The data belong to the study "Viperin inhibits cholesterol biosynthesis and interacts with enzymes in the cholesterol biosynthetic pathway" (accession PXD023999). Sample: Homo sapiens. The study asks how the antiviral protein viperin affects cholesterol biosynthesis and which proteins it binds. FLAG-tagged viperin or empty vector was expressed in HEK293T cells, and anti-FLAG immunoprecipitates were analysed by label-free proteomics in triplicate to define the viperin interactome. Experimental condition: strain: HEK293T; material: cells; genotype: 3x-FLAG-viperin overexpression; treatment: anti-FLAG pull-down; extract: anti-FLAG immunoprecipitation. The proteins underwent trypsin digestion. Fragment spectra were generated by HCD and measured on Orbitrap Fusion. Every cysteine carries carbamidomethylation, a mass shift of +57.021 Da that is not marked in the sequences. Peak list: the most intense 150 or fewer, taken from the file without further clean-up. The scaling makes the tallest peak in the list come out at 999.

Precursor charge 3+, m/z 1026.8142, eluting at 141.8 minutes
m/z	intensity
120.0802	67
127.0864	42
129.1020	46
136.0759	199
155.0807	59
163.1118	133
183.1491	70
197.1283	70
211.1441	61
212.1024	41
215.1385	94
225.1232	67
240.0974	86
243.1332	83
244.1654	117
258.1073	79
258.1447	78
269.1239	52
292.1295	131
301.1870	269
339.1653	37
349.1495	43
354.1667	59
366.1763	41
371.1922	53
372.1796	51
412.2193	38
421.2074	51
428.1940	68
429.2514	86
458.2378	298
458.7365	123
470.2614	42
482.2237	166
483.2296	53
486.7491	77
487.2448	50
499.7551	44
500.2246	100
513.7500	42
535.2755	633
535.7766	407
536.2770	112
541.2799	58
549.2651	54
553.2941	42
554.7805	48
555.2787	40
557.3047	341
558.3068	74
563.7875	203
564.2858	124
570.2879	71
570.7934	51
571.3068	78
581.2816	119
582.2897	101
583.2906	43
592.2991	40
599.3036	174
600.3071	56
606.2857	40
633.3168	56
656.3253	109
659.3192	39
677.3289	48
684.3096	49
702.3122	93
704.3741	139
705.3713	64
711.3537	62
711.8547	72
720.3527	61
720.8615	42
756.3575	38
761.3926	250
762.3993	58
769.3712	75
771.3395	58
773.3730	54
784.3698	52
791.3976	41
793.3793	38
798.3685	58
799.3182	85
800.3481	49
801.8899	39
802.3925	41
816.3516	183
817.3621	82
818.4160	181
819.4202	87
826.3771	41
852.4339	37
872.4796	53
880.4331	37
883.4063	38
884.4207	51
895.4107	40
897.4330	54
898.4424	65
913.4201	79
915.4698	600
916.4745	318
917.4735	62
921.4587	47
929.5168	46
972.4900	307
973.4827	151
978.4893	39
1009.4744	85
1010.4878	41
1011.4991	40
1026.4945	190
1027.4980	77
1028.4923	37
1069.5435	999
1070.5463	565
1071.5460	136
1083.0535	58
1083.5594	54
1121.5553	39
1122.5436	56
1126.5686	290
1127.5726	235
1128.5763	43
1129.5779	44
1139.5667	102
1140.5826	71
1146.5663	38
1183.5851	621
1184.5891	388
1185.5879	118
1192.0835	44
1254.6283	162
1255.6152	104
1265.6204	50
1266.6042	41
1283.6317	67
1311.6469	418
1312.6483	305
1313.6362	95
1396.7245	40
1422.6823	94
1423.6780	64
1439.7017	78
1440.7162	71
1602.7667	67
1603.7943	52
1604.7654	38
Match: unidentified
Observed mass: 3077.421 Da